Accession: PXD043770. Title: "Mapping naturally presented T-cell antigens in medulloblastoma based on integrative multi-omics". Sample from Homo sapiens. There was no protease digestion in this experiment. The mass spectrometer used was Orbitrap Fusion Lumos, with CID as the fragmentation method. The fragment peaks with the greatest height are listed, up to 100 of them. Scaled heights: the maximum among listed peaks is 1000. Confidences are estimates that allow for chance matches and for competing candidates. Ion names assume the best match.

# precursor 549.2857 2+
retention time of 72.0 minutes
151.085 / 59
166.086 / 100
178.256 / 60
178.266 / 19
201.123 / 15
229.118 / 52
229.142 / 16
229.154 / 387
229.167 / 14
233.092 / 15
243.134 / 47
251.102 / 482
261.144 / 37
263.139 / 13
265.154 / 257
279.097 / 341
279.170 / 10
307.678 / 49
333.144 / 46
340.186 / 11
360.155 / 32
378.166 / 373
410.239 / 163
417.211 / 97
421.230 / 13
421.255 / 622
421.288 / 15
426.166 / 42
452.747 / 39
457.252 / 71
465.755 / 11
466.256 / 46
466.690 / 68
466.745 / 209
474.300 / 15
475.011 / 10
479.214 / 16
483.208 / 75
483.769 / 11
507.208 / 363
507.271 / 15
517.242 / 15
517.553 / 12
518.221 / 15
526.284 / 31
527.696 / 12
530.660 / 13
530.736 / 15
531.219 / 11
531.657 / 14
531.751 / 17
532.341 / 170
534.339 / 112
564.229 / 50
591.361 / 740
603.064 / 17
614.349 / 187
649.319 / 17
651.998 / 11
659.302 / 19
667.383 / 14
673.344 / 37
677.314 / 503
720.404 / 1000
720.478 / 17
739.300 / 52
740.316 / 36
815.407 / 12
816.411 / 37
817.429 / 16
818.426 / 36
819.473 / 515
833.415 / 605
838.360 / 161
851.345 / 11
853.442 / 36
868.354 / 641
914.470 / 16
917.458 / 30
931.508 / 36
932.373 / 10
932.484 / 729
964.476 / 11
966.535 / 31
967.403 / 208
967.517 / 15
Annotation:
y1 +F: 166.086
y2 +V: 265.154
y3 +R: 421.255
y4 +L: 534.339
y5 +G: 591.361
y6 +E: 720.404
y7 +V: 819.473
y7++: 410.239
b2 +DY: 279.097
b3 +V: 378.166
b4 +E: 507.208
b5 +G: 564.229
b6 +L: 677.314
b7 +R: 833.415
b7++: 417.211
b8 +V: 932.484
b8++: 466.745
b3-H2O: 360.155
b6-H2O: 659.302
b7-H2O: 815.407
b8-H2O: 914.470
a2: 251.102
a4: 479.214
a6: 649.319
internal-VE-CO: 201.123
internal-VE: 229.118
internal-YV: 263.139
Suggested sequence: DYVEGLRVF
Certainty: confident, 99%
PTMs: none
Molecular formula: C51H76N12O15
Calculated mass: 1096.5553 Da
Intensity explained: 70%
Cleavages seen: 7 of 8
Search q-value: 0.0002
Further peaks fit a co-eluting peptide: FYDPDTVEL/2 at m/z 549.75, with y2 261.144, b3 426.166, y6 673.344, b7 838.360, b8 967.403